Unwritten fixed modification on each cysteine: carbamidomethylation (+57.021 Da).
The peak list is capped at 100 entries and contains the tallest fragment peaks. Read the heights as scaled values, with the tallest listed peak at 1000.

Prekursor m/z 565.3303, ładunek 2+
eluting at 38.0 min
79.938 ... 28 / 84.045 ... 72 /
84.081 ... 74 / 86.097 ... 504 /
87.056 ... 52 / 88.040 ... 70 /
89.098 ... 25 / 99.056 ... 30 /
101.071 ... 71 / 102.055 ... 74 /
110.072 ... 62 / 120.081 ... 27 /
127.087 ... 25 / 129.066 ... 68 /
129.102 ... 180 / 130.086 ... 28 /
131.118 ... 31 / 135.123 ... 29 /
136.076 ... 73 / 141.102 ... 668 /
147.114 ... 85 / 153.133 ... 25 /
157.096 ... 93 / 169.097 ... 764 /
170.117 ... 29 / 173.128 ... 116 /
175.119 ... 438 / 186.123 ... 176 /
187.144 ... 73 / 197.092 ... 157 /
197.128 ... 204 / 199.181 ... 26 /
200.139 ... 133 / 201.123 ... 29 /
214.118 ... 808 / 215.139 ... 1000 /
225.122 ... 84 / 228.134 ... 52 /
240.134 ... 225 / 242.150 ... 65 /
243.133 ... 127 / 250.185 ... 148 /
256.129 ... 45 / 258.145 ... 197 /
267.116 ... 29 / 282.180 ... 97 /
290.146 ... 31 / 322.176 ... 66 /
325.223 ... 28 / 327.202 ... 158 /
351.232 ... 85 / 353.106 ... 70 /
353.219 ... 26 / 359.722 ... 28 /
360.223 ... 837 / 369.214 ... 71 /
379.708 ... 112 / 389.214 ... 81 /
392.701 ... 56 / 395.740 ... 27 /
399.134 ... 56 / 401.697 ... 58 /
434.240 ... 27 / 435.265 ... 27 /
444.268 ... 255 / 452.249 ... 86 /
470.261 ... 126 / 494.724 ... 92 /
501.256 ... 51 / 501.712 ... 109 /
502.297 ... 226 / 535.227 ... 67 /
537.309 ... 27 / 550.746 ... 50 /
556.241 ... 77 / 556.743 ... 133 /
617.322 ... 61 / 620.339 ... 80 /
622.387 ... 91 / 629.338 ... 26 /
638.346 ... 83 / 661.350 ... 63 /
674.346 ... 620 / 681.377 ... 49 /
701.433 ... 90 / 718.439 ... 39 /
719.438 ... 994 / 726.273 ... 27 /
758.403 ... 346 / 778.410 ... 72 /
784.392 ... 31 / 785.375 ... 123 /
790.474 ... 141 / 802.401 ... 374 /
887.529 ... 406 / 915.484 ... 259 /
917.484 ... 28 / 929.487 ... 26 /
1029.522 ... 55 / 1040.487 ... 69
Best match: EIPAPSALTPK(+6.02)
Reliability: firm, 99%
Could also be: none found
Mods: a heavy SILAC label on K11; Calculated mass: 1128.6486 Da; Intensity explained: 37%; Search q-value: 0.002; Protein: Calcium-transporting ATPase (Atp2b3, Q0VF55)
Annotation: 84.045 -> immonium E-H2O, 86.097 -> immonium L/I, 102.055 -> a1, 135.123 -> y1-H2O, 153.133 -> y1, 215.139 -> a2, 225.122 -> b2-H2O, 243.133 -> b2, 250.185 -> y2, 256.129 -> int APS, 282.180 -> int IPA, 322.176 -> b3-H2O, 351.232 -> y3, 360.223 -> y7^2+, 369.214 -> int PSAL, 395.740 -> y8^2+, 435.265 -> y9-H2O^2+, 444.268 -> y9^2+, 470.261 -> int PSALT, 622.387 -> y6, 701.433 -> y7-H2O, 719.438 -> y7, 790.474 -> y8, 887.529 -> y9

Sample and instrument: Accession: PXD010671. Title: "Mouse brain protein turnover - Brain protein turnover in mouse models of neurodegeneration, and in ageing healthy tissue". The biological material was derived from Mus musculus. Enzyme: trypsin. Instrument: Q Exactive; fragmentation: HCD.